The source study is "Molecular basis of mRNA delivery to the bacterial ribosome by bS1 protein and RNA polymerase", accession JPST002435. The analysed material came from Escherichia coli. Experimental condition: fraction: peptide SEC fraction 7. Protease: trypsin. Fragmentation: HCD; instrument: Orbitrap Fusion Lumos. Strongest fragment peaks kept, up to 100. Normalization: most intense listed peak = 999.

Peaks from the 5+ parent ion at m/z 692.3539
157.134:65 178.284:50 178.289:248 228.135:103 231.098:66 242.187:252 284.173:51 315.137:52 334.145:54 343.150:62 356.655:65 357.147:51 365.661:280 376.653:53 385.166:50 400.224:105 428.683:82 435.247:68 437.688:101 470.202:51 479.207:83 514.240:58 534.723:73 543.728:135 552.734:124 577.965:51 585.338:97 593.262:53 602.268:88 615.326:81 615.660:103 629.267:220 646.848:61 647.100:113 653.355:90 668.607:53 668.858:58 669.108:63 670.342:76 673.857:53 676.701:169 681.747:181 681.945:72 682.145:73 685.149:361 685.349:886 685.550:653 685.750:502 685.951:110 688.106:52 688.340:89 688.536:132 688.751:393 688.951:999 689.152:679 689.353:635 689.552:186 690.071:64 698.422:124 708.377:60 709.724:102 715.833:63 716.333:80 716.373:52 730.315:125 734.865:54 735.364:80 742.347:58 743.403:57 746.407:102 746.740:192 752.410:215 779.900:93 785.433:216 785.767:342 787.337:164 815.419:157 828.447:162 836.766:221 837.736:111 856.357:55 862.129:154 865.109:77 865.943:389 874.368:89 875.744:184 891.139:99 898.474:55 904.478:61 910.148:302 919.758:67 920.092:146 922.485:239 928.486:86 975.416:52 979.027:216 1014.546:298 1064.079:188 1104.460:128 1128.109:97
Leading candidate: GRDANDTGSTEVQVALLTAQINHLQGHFAEHK
Assignment confidence: high
Other candidates: -
Modified residues: none
Chemical formula: C147H233N47O50
Theoretical neutral mass: 3456.7134 Da
Precursor mass error: +5.7 ppm
Explained intensity: 57%
Backbone bonds with an ion: 16 of 31
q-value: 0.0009
Source protein: Small ribosomal subunit protein uS15 (rpsO, Q8X9M2)
Protein positions: 16-47
Organism: Escherichia coli
Precursor neutral mass: 3456.733 Da
Peptide ends: one end was not made by the enzyme
Residues whose order the peaks leave open: G1-N5, Q20-E30, H31-K32
Fragment annotation: 284.17: y2 | 779.90: y13++ | 815.42: y14++ | 865.94: y15++ | 922.49: y16++ | 615.33: y16+++ | 979.03: y17++ | 1014.55: y18++ | 676.70: y18+++ | 1064.08: y19++ | 709.72: y19+++ | 1128.11: y20++ | 752.41: y20+++ | 785.43: y21+++ | 828.45: y22+++ | 862.13: y23+++ | 891.14: y24+++ | 910.15: y25+++ | 514.24: b5 | 629.27: b6 | 315.14: b6++ | 730.32: b7 | 365.66: b7++ | 787.34: b8 | 874.37: b9 | 437.69: b9++ | 975.42: b10 | 1104.46: b11 | 552.73: b11++ | 602.27: b12++ | 715.83: b14++ | 356.66: b7-H2O++ | 357.15: b7-NH3++ | 385.17: b8-H2O++ | 856.36: b9-H2O | 428.68: b9-H2O++ | 479.21: b10-H2O++ | 543.73: b11-H2O++ | 593.26: b12-H2O++ | 742.35: b15-H2O++ | 688.75: parent-H2O^5 | 688.95: parent-NH3^5 | 228.14: internal-VQ | 231.10: internal-TE | 615.66: y16+++ M+1 | 689.15: parent-NH3^5 M+1 | 689.35: parent-NH3^5 M+2 | 689.55: parent-NH3^5 M+3 | 716.33: b14++ M+1 | 785.77: y21+++ M+1